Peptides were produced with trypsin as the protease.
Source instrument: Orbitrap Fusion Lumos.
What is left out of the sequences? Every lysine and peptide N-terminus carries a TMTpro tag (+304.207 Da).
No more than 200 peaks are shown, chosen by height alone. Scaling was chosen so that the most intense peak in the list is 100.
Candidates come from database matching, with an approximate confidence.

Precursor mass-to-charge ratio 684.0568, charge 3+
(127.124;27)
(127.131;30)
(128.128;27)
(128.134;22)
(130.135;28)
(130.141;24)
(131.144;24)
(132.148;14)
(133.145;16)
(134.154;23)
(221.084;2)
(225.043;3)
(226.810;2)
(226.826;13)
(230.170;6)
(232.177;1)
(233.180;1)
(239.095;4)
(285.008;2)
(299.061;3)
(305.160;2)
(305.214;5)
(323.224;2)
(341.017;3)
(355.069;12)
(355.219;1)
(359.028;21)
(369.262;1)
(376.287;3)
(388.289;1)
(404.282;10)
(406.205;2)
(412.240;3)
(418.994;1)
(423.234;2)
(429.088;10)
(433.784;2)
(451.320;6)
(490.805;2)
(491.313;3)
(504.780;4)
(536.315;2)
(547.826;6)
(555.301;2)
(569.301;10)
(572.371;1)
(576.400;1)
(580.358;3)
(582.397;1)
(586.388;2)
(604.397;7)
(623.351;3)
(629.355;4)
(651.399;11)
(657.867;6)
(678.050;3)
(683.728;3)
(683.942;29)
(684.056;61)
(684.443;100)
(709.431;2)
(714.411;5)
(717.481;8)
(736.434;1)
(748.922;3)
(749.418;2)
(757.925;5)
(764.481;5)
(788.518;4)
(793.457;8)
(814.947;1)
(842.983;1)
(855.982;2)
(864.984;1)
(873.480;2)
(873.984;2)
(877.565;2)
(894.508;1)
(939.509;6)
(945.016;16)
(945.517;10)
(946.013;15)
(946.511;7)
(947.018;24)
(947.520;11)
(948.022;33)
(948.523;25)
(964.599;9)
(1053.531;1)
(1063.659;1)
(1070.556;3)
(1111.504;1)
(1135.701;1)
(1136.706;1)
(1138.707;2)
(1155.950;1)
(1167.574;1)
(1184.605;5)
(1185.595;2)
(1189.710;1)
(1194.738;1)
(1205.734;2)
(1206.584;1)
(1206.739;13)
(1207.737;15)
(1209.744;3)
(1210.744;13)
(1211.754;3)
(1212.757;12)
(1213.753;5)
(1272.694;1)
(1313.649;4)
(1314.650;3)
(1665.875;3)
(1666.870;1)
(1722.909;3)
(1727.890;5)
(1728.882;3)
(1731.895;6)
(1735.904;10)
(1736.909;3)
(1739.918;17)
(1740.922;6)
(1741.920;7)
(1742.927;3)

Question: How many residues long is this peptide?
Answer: A total of 12 residues.

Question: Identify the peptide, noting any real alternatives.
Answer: KENNYGLSITFR - 0.99

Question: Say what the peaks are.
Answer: 127.124 reporter ion, 127.131 reporter ion, 128.128 reporter ion, 128.134 reporter ion, 130.135 reporter ion, 130.141 reporter ion, 131.144 reporter ion, 132.148 reporter ion, 133.145 reporter ion, 134.154 reporter ion, 305.160 y2-NH3+, 305.214 whole tag, 369.262 b1++, 406.205 y3-NH3+, 423.234 y3+, 433.784 b2++, 490.805 b3++, 536.315 y4+, 547.826 b4++, 623.351 y5+, 629.355 b5++, 657.867 b6++, 678.050 precursor-H2O+++, 684.056 precursor+++, 714.411 b7++, 736.434 y6+, 748.922 b8-H2O++, 749.418 b8-H2O++ iso1, 757.925 b8++, 793.457 y7+, 855.982 b10-H2O++, 864.984 b10++, 1053.531 y9-NH3+, 1070.556 y9+, 1167.574 y10-NH3+, 1184.605 y10+, 1313.649 y11+, 1314.650 y11+ iso1
Probably mixed in: VSLIAEK/2 at m/z 684.44, with 451.320 y1+, 491.313 b2+, 580.358 y2+, 604.397 b3+, 651.399 y3+, 717.481 b4+, 764.481 y4+, 788.518 b5+, 877.565 y5+, 964.599 y6+